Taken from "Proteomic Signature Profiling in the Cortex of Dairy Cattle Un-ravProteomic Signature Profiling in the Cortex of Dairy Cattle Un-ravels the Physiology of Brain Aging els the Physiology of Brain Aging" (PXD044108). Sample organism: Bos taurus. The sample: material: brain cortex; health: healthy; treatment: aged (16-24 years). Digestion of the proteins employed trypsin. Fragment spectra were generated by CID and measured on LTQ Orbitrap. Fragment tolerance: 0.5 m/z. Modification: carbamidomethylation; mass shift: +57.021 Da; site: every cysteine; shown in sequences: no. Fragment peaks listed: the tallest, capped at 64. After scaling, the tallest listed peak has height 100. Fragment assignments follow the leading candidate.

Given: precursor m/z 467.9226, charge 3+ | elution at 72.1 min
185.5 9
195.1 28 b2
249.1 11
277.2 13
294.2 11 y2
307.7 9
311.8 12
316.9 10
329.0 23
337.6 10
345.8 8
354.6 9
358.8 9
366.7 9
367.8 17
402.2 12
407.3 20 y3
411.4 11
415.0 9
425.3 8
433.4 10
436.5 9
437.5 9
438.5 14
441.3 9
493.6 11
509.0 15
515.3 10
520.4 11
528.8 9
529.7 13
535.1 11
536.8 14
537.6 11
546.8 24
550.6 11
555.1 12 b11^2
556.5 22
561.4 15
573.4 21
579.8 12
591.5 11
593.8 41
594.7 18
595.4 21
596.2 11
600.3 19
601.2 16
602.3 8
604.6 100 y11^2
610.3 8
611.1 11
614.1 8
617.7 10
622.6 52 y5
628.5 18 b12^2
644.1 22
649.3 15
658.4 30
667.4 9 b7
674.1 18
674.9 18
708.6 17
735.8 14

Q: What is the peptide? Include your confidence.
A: GHDAQGTLSKIFK
How sure: secure, 99%

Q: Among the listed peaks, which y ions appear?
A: y2, y3, y5 and y11.